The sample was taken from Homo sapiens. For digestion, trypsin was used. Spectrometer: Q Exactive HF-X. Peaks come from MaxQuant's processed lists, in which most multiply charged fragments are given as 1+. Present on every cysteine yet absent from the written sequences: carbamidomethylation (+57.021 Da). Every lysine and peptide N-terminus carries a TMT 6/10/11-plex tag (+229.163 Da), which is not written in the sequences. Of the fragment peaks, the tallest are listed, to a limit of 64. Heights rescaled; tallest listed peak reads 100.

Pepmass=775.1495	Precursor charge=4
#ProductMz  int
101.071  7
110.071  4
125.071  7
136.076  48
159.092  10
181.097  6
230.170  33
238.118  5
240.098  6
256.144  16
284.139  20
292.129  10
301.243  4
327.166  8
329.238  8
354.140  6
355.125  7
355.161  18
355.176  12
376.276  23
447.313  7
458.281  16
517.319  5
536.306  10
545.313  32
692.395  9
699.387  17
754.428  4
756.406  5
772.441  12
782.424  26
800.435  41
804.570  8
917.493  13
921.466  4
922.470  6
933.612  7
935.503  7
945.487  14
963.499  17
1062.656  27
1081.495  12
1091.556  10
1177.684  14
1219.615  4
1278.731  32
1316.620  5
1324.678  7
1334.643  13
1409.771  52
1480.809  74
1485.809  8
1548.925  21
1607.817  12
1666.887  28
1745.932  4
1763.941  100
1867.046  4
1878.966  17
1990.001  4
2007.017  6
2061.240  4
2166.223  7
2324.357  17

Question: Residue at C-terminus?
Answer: Lysine, symbol K.

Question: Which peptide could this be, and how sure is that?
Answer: VESPGTYQQDPWAMTDEEKAK
Certainty: secure, 99%
Next best: -

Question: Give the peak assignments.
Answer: [(101.071, "immonium Q"), (136.076, "immonium Y"), (159.092, "immonium W"), (230.170, "intact tag"), (256.144, "internal PW-CO"), (284.139, "internal PW"), (292.129, "internal YQ"), (301.243, "a1"), (329.238, "b1"), (355.176, "internal PWA"), (376.276, "y1"), (447.313, "y2"), (458.281, "b2"), (517.319, "a3"), (545.313, "b3"), (699.387, "b5"), (772.441, "a6"), (782.424, "b6-H2O"), (800.435, "b6"), (804.570, "y3"), (933.612, "y4"), (935.503, "a7"), (945.487, "b7-H2O"), (963.499, "b7"), (1062.656, "y5"), (1091.556, "b8"), (1177.684, "y6"), (1219.615, "b9"), (1278.731, "y7"), (1316.620, "b10-H2O"), (1334.643, "b10"), (1409.771, "y8"), (1480.809, "y9"), (1666.887, "y10"), (1745.932, "y11-H2O"), (1763.941, "y11"), (1878.966, "y12"), (1990.001, "y13-NH3"), (2007.017, "y13")]

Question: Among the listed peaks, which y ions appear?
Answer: y1, y2, y3, y4, y5, y6, y7, y8, y9, y10, y11, y12 and y13.

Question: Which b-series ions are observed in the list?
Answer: b1, b2, b3, b5, b6, b7, b8, b9 and b10.

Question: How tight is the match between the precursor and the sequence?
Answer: Error +0.2 ppm vs. calculated m/z 775.1493.